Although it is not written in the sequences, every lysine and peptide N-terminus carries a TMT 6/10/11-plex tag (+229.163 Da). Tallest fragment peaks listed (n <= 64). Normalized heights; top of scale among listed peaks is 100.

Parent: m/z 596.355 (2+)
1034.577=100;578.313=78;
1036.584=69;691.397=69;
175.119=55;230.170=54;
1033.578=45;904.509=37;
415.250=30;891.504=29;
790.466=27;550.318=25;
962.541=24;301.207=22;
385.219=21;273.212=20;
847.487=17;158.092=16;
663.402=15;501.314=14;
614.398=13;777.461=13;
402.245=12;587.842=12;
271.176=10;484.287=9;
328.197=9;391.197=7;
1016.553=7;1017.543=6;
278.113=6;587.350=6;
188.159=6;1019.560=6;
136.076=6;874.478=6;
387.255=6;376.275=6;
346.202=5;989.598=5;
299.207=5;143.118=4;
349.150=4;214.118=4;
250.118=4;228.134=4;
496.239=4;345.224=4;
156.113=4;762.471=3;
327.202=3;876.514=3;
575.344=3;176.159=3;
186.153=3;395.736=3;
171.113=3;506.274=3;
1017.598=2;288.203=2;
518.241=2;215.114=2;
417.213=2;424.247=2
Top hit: ANYIVGGLR
Posterior probability: 99%
Other possibilities: none
PTMs: only the fixed ones
Monoisotopic mass: 1190.6974 Da
Bonds covered: 8 of 8
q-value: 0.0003
Annotated peaks: 136.076 is immonium Y, 143.118 is internal GL-CO, 158.092 is y1-NH3, 171.113 is internal GL, 175.119 is y1, 214.118 is internal VGG, 228.134 is internal GGL, 230.170 is whole tag, 250.118 is internal NY-CO, 271.176 is y2-NH3, 273.212 is a1, 278.113 is internal NY, 288.203 is y2, 301.207 is b1, 327.202 is internal IVGG, 328.197 is y3-NH3, 345.224 is y3, 385.219 is y4-NH3, 387.255 is a2, 391.197 is internal NYI, 402.245 is y4, 415.250 is b2, 484.287 is y5-NH3, 501.314 is y5, 550.318 is a3, 578.313 is b3, 587.350 is precursor-H2O^2, 587.842 is precursor-NH3^2, 614.398 is y6, 663.402 is a4, 691.397 is b4, 762.471 is a5, 777.461 is y7, 790.466 is b5, 847.487 is b6, 874.478 is y8-NH3, 876.514 is a7, 891.504 is y8, 904.509 is b7, 989.598 is a8, 1017.598 is b8

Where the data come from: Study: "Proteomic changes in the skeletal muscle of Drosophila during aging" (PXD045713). Material from Drosophila melanogaster was analysed. Sample details: run type: fraction series; strain: w1118; material: thorax (skeletal muscle), male; mixed conditions: age 1 week and 8 weeks; fraction: 4. Digest: trypsin. The instrument was Orbitrap Fusion, and the fragmentation method was HCD.